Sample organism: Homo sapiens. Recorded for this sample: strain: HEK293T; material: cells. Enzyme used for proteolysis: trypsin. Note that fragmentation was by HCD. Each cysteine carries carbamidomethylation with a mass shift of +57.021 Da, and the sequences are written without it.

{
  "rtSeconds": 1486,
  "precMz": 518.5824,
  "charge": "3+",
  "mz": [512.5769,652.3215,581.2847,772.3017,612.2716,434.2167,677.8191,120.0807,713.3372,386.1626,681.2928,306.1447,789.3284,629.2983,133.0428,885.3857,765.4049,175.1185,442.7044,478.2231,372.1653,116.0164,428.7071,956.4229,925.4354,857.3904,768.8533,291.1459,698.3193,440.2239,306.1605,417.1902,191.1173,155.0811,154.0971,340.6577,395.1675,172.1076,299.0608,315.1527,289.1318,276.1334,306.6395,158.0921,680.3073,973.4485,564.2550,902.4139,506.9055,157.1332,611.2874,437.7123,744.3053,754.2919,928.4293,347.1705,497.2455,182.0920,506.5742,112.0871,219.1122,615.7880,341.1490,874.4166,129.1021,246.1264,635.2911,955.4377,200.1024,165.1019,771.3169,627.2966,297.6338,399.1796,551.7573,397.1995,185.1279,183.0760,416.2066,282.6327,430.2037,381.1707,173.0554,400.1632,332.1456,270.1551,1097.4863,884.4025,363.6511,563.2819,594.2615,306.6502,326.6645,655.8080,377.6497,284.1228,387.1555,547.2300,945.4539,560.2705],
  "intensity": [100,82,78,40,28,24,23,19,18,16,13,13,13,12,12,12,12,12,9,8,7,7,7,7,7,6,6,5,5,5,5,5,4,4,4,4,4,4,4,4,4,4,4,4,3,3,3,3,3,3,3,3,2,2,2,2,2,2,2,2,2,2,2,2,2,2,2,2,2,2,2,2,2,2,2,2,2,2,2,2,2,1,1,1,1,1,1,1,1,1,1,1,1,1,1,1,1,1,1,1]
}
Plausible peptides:
1. QATRGDCLAFQMR	0.99
Mods: only the fixed ones; Elemental formula: C63H104N22O20S2; Theoretical neutral mass: 1552.7239 Da; Share of listed intensity explained: 85%; Bond coverage: 11 of 12; Protein: ADP-ribosylation factor-like protein 6-interacting protein 4 (ARL6IP4, Q66PJ3); Residues: 220-232; Neutral mass: 1552.725 Da
Assigned peaks:
y(1) 175.12
y(2) 306.16
y(3) 434.22
y(4) 581.28
y(4)++ 291.15
y(5) 652.32
y(5)++ 326.66
y(6) 765.40
y(7) 925.44
y(9) 1097.49
y(10)++ 627.30
y(11)++ 677.82
y(12)++ 713.34
b(2) 200.10
b(6) 629.30
b(6)++ 315.15
b(7) 789.33
b(7)++ 395.17
b(8) 902.41
b(9) 973.45
y(1)-NH3 158.09
y(2)-NH3 289.13
y(3)-H2O 416.21
y(3)-NH3 417.19
y(4)-NH3 564.26
y(4)-NH3++ 282.63
y(5)-NH3 635.29
b(2)-H2O 182.09
b(2)-NH3 183.08
b(3)-NH3 284.12
b(4)-NH3 440.22
b(5)-NH3 497.25
b(6)-H2O 611.29
b(6)-NH3 612.27
b(6)-H2O++ 306.14
b(6)-NH3++ 306.64
b(7)-H2O 771.32
b(7)-NH3 772.30
b(7)-H2O++ 386.16
b(8)-H2O 884.40
b(8)-NH3 885.39
b(8)-H2O++ 442.70
b(9)-H2O 955.44
b(9)-NH3 956.42
b(9)-H2O++ 478.22
b(10)-H2O++ 551.76
b(11)-H2O++ 615.79
a(2) 172.11
a(8) 874.42
a(9) 945.45
precursor-H2O+++ 512.58
int LA-CO 157.13
int GD 173.06
int LA 185.13
int AF-CO 191.12
int AF 219.11
int FQ 276.13
int AFQ 347.17
int TRGD 430.20
immonium R-NH3 112.09
immonium F 120.08
immonium C(cam) 133.04